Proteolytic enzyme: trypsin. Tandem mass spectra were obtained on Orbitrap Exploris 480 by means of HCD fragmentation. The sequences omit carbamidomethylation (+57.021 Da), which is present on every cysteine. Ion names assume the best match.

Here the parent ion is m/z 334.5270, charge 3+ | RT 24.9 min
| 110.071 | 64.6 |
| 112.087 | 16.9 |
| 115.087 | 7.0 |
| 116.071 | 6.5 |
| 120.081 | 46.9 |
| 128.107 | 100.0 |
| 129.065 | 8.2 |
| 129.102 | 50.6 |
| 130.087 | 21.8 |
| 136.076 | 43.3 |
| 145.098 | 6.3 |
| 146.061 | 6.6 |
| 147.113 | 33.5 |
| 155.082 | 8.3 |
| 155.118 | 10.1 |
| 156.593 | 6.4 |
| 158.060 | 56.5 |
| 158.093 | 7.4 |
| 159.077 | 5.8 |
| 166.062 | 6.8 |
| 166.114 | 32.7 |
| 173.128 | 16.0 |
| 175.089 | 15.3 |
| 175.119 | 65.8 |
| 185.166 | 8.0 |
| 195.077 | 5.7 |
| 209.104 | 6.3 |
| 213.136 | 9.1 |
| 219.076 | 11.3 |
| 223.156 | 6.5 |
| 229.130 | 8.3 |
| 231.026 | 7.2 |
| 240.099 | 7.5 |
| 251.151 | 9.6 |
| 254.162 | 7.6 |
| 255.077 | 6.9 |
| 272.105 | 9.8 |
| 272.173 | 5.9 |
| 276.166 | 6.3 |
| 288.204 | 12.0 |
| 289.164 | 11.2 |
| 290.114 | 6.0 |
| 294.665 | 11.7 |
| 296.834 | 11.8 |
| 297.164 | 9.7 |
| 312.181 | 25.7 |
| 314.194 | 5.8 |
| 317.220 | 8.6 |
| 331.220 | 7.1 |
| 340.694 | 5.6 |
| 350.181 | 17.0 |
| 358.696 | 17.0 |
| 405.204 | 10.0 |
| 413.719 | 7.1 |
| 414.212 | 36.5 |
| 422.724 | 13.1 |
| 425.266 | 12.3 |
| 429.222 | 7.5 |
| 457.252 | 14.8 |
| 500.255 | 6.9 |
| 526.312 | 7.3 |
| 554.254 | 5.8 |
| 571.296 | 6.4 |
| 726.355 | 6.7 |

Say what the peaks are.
[(175.119, "y(1)+"), (288.204, "y(2)+"), (425.266, "y(3)+"), (213.136, "y(3)++"), (526.312, "y(4)+"), (312.181, "y(5)++"), (340.694, "y(6)++"), (296.834, "y(8)+++"), (251.151, "b(2)+"), (289.164, "b(6)++"), (158.093, "y(1)-NH3+"), (223.156, "a(2)+"), (110.071, "imm. H"), (112.087, "imm. R-NH3")]

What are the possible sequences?
LHAGPTHLR (prob. 0.99)